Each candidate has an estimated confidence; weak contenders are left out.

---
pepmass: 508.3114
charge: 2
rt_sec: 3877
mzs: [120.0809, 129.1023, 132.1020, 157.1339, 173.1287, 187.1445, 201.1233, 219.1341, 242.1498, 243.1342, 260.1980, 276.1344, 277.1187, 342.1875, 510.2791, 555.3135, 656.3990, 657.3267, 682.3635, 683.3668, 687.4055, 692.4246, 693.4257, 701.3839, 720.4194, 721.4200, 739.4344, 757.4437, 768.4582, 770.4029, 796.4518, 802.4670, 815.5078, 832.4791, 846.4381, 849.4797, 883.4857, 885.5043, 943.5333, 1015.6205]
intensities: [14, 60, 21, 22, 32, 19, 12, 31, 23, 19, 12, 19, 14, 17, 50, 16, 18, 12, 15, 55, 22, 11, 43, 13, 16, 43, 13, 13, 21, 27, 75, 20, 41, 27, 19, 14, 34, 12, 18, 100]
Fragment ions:
m/z 132.1020: y1
m/z 687.4055: y6
m/z 815.5078: y7
m/z 201.1233: b2
m/z 242.1498: y2-18
m/z 243.1342: y2-17
m/z 885.5043: y8-17
m/z 739.4344: b7-17
m/z 173.1287: a2
m/z 1015.6205: parent
Proposed peptide: LSKGELKQL
Probability: 35%
Alternatives: SLKADLQKL (20%); SIKEGQLLK (10%); another sequence or form (35%)
Different peptides fit this precursor.
Neutral mass: 1014.608 Da

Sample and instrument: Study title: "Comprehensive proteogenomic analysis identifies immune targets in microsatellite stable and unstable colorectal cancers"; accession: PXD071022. Sample organism: Homo sapiens. Prep note: protease digestion skipped. Analysis was carried out on Orbitrap Ascend.